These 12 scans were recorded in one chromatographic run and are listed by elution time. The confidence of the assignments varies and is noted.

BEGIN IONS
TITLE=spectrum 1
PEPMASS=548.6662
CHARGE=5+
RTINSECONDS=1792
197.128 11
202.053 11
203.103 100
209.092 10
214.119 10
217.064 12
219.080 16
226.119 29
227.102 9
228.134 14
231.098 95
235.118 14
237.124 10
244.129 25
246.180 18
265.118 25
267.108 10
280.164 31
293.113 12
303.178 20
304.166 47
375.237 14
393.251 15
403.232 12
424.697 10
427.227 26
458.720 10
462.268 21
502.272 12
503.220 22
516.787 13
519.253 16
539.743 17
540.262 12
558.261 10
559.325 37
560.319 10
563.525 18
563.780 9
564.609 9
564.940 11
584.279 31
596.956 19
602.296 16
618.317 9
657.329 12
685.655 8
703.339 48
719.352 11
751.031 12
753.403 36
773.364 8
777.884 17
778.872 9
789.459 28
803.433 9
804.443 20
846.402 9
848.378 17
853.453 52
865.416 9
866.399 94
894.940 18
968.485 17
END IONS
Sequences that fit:
  GVAM[+15.9949]NPVEHPHGGGN[+0.9840]HQHIGHPSTVR | 0.55
  GVAM[+15.9949]NPVEHPHGGGNHQ[+0.9840]HIGHPSTVR | 0.20
  none of these | 0.25
Matched peaks, assuming the first: y3+ (375.237), y4+ (462.268), y5+ (559.325), y5++ (280.164), y7+ (753.403), y9++ (502.272), y15++ (777.884), y16++ (846.402), y16+++ (564.609), y17++ (894.940), y17+++ (596.956), y19+++ (685.655), y21+++ (751.031), b3+ (228.134), b11-H2O++ (584.279), y16+++ M+1 (564.940)

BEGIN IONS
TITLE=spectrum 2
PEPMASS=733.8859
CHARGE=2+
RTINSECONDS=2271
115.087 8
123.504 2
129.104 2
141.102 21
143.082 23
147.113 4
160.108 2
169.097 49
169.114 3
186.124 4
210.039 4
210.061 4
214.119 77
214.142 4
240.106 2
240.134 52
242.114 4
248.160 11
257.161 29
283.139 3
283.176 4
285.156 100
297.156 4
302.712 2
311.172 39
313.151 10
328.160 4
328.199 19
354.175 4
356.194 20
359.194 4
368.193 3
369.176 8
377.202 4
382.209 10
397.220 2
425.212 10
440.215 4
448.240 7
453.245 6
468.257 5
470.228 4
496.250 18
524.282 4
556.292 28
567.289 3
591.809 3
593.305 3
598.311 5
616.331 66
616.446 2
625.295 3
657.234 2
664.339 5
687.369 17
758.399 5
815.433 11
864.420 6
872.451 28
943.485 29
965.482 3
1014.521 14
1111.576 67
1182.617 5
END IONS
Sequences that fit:
  AAAAAPAAGGAAPAAETK | 0.99
PTMs: none
Formula: C62H103N19O22
Error: +3.2 ppm
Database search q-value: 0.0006
Termini: one end was not made by the enzyme
Matched peaks: y1+ (147.113), y2+ (248.160), y3+ (377.202), y4+ (448.240), y6+ (616.331), y7+ (687.369), y8+ (758.399), y9+ (815.433), y10+ (872.451), y11+ (943.485), y12+ (1014.521), y13+ (1111.576), y13++ (556.292), y14+ (1182.617), y14++ (591.809), b2+ (143.082), b3+ (214.119), b4+ (285.156), b5+ (356.194), b6+ (453.245), b7+ (524.282), y1-H2O+ (129.104), y3-H2O+ (359.194), a2+ (115.087), a3+ (186.124), a4+ (257.161), a5+ (328.199), AP-CO internal (141.102), AP internal (169.097), AAP internal (240.134), PAAG internal (297.156), AAAP internal (311.172), PAAGG internal (354.175), PAAE internal (369.176), PAAGGA internal (425.212), PAAET internal (470.228)

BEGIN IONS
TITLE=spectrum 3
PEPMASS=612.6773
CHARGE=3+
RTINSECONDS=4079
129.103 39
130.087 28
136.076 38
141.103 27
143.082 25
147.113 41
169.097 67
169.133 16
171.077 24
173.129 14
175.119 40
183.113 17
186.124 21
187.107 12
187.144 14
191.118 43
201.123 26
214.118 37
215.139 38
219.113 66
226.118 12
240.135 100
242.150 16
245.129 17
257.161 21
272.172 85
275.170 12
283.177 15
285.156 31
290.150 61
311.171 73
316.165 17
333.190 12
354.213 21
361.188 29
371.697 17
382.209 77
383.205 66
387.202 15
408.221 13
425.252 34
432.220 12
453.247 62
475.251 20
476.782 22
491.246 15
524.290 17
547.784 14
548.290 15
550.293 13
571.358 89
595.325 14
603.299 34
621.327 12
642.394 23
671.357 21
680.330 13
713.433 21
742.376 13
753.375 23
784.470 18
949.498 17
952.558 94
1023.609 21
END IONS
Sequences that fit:
  FAAAAPAAAAAPAAAAPAAK[+57.0215]K | 0.70
  none of these | 0.30
Matched peaks: y1+ (147.113), y5+ (571.358), y6+ (642.394), y7+ (713.433), y8+ (784.470), y10+ (952.558), y10++ (476.782), b2+ (219.113), b3+ (290.150), b4+ (361.188), b5+ (432.220), b8+ (671.357), y1-H2O+ (129.103), y1-NH3+ (130.087), a2+ (191.118), AAA internal (214.118), AAP internal (240.135), AAAA internal (285.156), AAAP internal (311.171), PAAAA internal (382.209), PAAK[+57.0215] internal (425.252), PAAAAA internal (453.247)

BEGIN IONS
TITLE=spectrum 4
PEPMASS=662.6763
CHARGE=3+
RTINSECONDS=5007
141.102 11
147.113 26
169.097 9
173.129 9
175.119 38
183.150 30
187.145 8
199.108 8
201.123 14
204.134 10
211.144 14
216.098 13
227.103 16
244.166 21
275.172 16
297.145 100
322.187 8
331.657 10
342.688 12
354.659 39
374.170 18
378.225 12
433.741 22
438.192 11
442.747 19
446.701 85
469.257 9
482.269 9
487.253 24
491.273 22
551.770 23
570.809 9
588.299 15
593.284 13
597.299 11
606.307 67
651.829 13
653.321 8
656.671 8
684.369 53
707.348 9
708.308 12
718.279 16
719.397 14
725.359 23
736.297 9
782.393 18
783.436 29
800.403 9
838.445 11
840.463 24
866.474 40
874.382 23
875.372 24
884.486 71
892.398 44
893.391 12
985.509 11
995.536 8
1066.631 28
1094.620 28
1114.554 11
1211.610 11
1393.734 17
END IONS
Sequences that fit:
  IGRIEDVTPIPSDC[+57.0215]TR[+0.9840]R | 0.85
  none of these | 0.15
PTMs: carbamidomethylation on C14 and citrullination on R16
Formula: C82H140N26O29S
Error: +3.5 ppm
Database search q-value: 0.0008
Matched peaks: y1+ (175.119), y4+ (593.284), y4++ (297.145), y5+ (708.308), y5++ (354.659), y7+ (892.398), y7++ (446.701), y9++ (551.770), y11++ (651.829), b6+ (684.369), b6++ (342.688), b7+ (783.436), b8+ (884.486), b8++ (442.747), b9++ (491.273), b10+ (1094.620), b13+ (1393.734), y7-H2O+ (874.382), y7-NH3+ (875.372), y7-NH3++ (438.192), b8-H2O+ (866.474), b8-H2O++ (433.741), b9-H2O++ (482.269), a10+ (1066.631), precursor-H2O+++ (656.671), VT-CO internal (173.129), PI-CO internal (183.150), TP internal (199.108), VT internal (201.123), PI internal (211.144), PSDC[+57.0215]TR[+0.9840] internal (718.279)

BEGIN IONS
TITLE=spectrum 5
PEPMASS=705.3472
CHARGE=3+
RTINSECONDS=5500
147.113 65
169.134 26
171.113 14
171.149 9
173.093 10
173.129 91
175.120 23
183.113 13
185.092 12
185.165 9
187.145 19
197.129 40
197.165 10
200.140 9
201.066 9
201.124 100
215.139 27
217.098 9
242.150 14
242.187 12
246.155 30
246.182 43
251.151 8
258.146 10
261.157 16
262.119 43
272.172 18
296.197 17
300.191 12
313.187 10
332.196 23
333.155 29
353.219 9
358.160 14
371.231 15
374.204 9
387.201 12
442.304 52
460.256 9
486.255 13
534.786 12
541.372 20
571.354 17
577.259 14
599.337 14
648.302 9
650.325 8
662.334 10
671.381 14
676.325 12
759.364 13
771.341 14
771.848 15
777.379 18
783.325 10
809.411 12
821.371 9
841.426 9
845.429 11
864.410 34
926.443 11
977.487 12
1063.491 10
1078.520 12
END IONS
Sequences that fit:
  KLEDIC[+57.0215]P[+15.9949]STHNM[+15.9949]DVPVVK | 0.40
  KLEDIC[+57.0215]PSTH[+15.9949]NM[+15.9949]DVPVVK | 0.30
  none of these | 0.30
Matched peaks, assuming the first: y1+ (147.113), y2+ (246.182), y3++ (173.129), y4+ (442.304), y5+ (541.372), b2+ (242.187), b3+ (371.231), b4+ (486.255), b5+ (599.337), b6+ (759.364), b3-H2O+ (353.219), VPV internal (296.197), LED internal (358.160)

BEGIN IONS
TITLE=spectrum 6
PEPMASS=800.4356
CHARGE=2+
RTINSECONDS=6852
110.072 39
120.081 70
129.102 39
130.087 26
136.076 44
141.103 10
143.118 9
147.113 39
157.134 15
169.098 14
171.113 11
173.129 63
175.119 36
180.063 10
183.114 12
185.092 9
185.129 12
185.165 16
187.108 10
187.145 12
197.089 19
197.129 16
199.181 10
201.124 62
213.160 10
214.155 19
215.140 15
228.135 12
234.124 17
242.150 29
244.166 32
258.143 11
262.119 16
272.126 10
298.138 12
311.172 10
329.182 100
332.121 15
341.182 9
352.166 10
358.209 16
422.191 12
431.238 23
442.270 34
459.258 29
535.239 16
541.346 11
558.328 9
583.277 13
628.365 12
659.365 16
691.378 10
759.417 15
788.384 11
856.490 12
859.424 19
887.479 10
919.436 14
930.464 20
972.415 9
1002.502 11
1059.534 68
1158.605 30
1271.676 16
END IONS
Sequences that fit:
  SIQLVGDDLTVTNPK | 0.99
PTMs: none
Formula: C69H118N18O25
Error: +3.2 ppm
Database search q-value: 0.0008
Termini: one end was not made by the enzyme
Matched peaks: y1+ (147.113), y2+ (244.166), y3+ (358.209), y4+ (459.258), y5+ (558.328), y6+ (659.365), y8+ (887.479), y9+ (1002.502), y10+ (1059.534), y11+ (1158.605), y12+ (1271.676), b2+ (201.124), b3+ (329.182), b4+ (442.270), y1-H2O+ (129.102), y1-NH3+ (130.087), y3-NH3+ (341.182), y13-H2O++ (691.378), b2-H2O+ (183.114), b3-H2O+ (311.172), a2+ (173.129), LV-CO internal (185.165), LT-CO internal (187.145), LT-H2O internal (197.129), LV internal (213.160), IQ-CO internal (214.155), LT internal (215.140), IQ internal (242.150), VGD internal (272.126)

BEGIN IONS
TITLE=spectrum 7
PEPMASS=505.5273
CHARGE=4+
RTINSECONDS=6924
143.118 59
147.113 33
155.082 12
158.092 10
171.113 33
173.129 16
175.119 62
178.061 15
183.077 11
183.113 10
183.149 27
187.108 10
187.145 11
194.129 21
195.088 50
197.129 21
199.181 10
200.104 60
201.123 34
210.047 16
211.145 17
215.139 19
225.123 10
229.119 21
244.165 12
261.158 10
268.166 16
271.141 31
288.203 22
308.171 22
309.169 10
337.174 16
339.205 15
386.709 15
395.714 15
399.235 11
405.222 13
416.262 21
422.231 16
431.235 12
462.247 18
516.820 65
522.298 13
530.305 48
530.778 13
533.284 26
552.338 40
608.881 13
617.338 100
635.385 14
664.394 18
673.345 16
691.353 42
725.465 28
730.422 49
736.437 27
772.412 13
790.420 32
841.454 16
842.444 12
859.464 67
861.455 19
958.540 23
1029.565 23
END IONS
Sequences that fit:
  GHPIGATGVAQAVELSNQLR via the M+1 peak | 0.99
PTMs: none
Formula: C86H144N28O28
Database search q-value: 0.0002
Matched peaks: y1+ (175.119), y2+ (288.203), y3+ (416.262), y4+ (530.305), y5+ (617.338), y5++ (309.169), y6+ (730.422), y7+ (859.464), y8+ (958.540), y9+ (1029.565), b2+ (195.088), b4+ (405.222), b5+ (462.247), b6+ (533.284), b8+ (691.353), b9+ (790.420), b9++ (395.714), b10+ (861.455), b10++ (431.235), b12++ (530.778), y1-NH3+ (158.092), y3-NH3+ (399.235), y7-H2O+ (841.454), y7-NH3+ (842.444), b8-H2O+ (673.345), b8-H2O++ (337.174), b9-H2O+ (772.412), b9-H2O++ (386.709), b10-H2O++ (422.231), IG-CO internal (143.118), IG internal (171.113), LS-CO internal (173.129), LS-H2O internal (183.113), PI-CO internal (183.149), AQ internal (200.104), LS internal (201.123), PI internal (211.145), VE internal (229.119), PIG internal (268.166), AQA internal (271.141), PIGA internal (339.205)

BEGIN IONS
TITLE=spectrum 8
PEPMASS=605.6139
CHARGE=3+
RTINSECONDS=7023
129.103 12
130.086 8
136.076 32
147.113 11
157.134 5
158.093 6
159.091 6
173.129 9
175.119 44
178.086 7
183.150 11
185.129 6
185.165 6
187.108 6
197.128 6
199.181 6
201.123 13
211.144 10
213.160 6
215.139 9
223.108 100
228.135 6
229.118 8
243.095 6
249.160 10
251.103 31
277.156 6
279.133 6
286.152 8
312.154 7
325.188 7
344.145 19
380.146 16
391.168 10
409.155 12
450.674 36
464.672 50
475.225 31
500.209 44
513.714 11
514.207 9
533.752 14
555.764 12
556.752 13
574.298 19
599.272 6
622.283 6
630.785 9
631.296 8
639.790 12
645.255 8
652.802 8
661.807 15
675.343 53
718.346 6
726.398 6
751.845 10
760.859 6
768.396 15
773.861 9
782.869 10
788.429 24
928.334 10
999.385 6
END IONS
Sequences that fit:
  SYELPDGQVITVGNER, carrying a calcium ion in place of two protons (+37.947 Da) at an undetermined site | 0.90
Matched peaks: y1+ (175.119), y4+ (475.225), y5+ (574.298), y6+ (675.343), y7+ (788.429), y12++ (661.807), y13++ (718.346), y14++ (782.869), b2+ (251.103), b3+ (380.146), b8+ (928.334), y1-NH3+ (158.093), y2-H2O+ (286.152), y12-H2O++ (652.802), y14-H2O++ (773.861), a2+ (223.108), TV-CO internal (173.129), LP-CO internal (183.150), VI-CO internal (185.165), IT-H2O internal (197.128), TV internal (201.123), LP internal (211.144), VI internal (213.160), IT internal (215.139), QV internal (228.135), immonium Y (136.076)

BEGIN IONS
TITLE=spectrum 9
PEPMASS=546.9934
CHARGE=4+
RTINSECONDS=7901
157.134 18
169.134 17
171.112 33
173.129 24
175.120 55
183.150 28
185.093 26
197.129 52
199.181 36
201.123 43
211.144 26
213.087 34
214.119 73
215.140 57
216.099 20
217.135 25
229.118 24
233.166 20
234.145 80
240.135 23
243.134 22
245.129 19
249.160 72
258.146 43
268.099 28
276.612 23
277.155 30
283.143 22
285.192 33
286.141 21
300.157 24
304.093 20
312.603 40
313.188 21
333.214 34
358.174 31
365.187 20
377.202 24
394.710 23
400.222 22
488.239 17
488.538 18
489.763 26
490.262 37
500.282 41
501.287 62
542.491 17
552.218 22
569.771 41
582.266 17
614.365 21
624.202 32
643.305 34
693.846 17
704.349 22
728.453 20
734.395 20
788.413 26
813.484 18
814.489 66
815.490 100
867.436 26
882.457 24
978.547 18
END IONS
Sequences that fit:
  EIMPDLYFYRDPTETEK and a calcium ion in place of two protons (+37.947 Da), position not fixed by the fragments | 0.40
  none of these | 0.60
Matched peaks: y3+ (377.202), y6+ (704.349), y8++ (488.239), y9++ (569.771), y10++ (643.305), b2+ (243.134), b5+ (624.202), y2-H2O+ (258.146), a2+ (215.140), precursor-H2O++++ (542.491)

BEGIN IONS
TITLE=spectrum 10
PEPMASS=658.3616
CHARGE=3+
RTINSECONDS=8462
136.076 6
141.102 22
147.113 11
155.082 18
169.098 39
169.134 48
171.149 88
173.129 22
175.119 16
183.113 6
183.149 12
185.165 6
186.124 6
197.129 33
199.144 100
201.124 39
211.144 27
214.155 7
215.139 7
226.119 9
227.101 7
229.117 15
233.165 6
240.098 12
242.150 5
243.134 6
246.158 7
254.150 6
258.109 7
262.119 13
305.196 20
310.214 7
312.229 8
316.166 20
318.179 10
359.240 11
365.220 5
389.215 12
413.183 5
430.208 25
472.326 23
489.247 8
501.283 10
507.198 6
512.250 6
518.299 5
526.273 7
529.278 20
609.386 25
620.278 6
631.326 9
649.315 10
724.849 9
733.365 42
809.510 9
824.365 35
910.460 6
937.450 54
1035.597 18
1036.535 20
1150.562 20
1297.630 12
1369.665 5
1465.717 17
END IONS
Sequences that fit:
  VVLPVPAFNVIN[-17.0265]GGSHAGNK | 0.70
  none of these | 0.30
Matched peaks: y1+ (147.113), y3+ (318.179), y4+ (389.215), y5+ (526.273), y9+ (824.365), y10+ (937.450), y12+ (1150.562), y13+ (1297.630), y13++ (649.315), y15+ (1465.717), y15++ (733.365), b2+ (199.144), b3+ (312.229), y15-NH3++ (724.849), a2+ (171.149), PA-CO internal (141.102), PA internal (169.098), PV-CO internal (169.134), LP-CO internal (183.149), PV internal (197.129), LP internal (211.144), FN internal (262.119), VLP internal (310.214), PAF internal (316.166), PVPA internal (365.220), PAFN internal (430.208), PAFNV internal (529.278)

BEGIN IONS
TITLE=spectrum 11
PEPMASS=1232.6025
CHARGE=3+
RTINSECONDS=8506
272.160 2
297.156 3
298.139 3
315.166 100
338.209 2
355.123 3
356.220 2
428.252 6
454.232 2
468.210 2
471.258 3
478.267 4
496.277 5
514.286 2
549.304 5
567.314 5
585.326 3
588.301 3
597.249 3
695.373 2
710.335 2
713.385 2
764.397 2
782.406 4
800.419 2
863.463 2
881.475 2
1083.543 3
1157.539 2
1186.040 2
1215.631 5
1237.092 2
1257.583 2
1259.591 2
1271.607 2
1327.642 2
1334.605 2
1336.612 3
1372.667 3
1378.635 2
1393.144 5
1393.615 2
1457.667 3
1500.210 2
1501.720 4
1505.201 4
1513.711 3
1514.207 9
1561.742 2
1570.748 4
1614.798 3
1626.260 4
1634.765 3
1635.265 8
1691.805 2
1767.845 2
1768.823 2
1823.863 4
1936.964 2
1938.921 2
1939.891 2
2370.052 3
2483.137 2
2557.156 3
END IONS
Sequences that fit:
  EILGTAQSVGC[+57.0215]TIDGQHPHDIIESIAN[-17.0265]GEIEIPAQ | 0.25
  EILGTAQSVGC[+57.0215]TIDGQ[-17.0265]HPHDIIESIANGEIEIPAQ | 0.05
  none of these | 0.70
Matched peaks, assuming the first: y3+ (315.166), y4+ (428.252), b3+ (356.220), b5+ (514.286), b6+ (585.326), b7+ (713.385), b8+ (800.419), b17+ (1767.845), b29++ (1513.711), b31++ (1634.765), y3-H2O+ (297.156), y3-NH3+ (298.139), y13-NH3+ (1336.612), b3-H2O+ (338.209), b5-H2O+ (496.277), b6-H2O+ (567.314), b7-H2O+ (695.373), b8-H2O+ (782.406), b9-H2O+ (881.475), b24-NH3++ (1271.607), b25-H2O++ (1327.642), b29-NH3++ (1505.201), b30-NH3++ (1561.742), b31-NH3++ (1626.260), LGT internal (272.160), AN[-17.0265]GE internal (355.123), b29++ M+1 (1514.207), b31++ M+1 (1635.265)

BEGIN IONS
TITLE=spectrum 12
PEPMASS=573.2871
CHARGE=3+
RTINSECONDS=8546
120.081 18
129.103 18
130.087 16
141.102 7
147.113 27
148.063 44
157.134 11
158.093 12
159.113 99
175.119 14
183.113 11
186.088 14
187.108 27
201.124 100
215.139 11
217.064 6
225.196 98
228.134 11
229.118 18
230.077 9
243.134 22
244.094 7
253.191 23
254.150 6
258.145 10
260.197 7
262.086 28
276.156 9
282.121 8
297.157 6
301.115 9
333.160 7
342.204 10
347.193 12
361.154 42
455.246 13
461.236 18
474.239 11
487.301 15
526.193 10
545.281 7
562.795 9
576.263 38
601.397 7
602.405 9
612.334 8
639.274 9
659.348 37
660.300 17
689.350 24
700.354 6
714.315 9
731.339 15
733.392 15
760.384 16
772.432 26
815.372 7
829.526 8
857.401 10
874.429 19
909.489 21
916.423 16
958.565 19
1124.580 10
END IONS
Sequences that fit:
  M[+15.9949]NVLADALNAIN[+0.9840]NAEK | 0.95
PTMs: oxidation on M1 and deamidation on N12
Formula: C71H120N20O27S
Error: +2.5 ppm
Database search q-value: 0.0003
Matched peaks: y1+ (147.113), y2+ (276.156), y3+ (347.193), y4+ (461.236), y5+ (576.263), y6+ (689.350), y7+ (760.384), y8+ (874.429), b2+ (262.086), b3+ (361.154), b4+ (474.239), b5+ (545.281), b6+ (660.300), b7+ (731.339), y1-H2O+ (129.103), y1-NH3+ (130.087), y2-H2O+ (258.145), y8-NH3+ (857.401), b3-CH4SO+ (297.157), b7-NH3+ (714.315), b11-H2O+ (1124.580), a3+ (333.160), N[+0.9840]NA internal (301.115)

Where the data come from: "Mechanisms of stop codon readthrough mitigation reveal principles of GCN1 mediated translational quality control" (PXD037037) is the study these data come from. Species listed for the study: Caenorhabditis elegans and Homo sapiens. The sample was digested using trypsin. Recorded with HCD fragmentation (instrument: Q Exactive HF).